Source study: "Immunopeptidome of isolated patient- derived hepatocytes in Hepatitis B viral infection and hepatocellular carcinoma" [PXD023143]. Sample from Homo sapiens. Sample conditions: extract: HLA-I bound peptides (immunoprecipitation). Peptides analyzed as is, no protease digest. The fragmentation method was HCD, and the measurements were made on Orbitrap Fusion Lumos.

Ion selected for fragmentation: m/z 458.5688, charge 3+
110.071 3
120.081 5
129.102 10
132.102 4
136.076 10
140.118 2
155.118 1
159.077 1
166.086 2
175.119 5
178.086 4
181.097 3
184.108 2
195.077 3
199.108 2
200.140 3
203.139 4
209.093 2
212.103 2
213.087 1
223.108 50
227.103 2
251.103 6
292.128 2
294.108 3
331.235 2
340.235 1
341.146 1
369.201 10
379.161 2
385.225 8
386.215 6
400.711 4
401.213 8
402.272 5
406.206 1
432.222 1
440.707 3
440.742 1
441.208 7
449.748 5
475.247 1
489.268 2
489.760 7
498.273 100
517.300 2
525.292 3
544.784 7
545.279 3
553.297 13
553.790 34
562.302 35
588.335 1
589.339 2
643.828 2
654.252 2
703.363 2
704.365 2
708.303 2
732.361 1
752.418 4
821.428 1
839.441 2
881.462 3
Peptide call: SYQPENIRPNR
Estimated confidence: almost certain, 99%
Mods: none; Calculated monoisotopic mass: 1372.6848 Da; Share of listed intensity explained: 71%; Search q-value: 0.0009; Protein: Tripartite motif-containing protein 5 (TRIM5, Q9C035); Position in protein: 61-71
Peak identities: y8^2+ at 498.273; a2 at 223.108; y9^2+ at 562.302; y9-NH3^2+ at 553.790; y9-H2O^2+ at 553.297; immonium Y at 136.076; y6^2+ at 385.225; y8-NH3^2+ at 489.760; y3 at 386.215; b2 at 251.103; y1 at 175.119; y7^2+ at 449.748; y6-NH3 at 752.418; y7-NH3 at 881.462; y4-NH3 at 525.292; internal PE at 227.103; internal PE-H2O at 209.093; y10^2+ at 643.828; internal PE-CO at 199.108; b3 at 379.161; y8-H2O^2+ at 489.268; internal YQ at 292.128; y7-H2O^2+ at 440.742; internal PEN at 341.146
Likely interfering peptide: NPDADAKAL, charge 2, m/z 457.73; its peaks: y1 at 132.102; y2 at 203.139; b2 at 212.103; y3 at 331.235; y4 at 402.272; y5 at 517.300; y6 at 588.335; y7 at 703.363